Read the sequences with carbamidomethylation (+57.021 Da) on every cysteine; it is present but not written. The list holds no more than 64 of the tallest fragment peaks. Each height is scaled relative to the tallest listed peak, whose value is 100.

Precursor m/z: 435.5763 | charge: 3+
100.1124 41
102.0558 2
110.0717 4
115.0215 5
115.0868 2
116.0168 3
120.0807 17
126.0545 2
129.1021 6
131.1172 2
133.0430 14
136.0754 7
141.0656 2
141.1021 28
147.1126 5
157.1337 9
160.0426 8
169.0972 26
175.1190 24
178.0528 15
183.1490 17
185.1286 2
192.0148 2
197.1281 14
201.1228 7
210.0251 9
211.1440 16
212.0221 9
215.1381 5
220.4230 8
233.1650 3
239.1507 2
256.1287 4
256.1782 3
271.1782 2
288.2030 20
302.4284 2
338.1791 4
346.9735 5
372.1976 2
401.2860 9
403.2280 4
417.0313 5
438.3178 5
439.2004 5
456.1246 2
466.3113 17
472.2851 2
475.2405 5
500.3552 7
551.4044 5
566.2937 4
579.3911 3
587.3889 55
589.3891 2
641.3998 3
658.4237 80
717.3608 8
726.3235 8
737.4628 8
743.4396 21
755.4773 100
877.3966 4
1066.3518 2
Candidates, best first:
- VRPLICYDLR, confident, 99%
Calculated monoisotopic mass: 1303.7071 Da
Precursor error: -0.0 ppm
Matched intensity: 19%
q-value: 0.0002
Neutral mass: 1303.707 Da
Order not shown by the fragments: V1-R2, P3-L4
Peak assignments: 175.1190 [y1], 288.2030 [y2], 403.2280 [y3], 566.2937 [y4], 726.3235 [y5], 256.1782 [b2], 466.3113 [b4], 579.3911 [b5], 271.1782 [y2-NH3], 239.1507 [b2-NH3], 120.0807 [b2-NH3^2], 438.3178 [a4], 551.4044 [a5], 133.0430 [imm(C(cam))], 136.0754 [imm(Y)]

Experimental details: Protein cleavage by trypsin. Mass spectrometer: Orbitrap Fusion. Note that fragments of known charge are reported as if singly charged.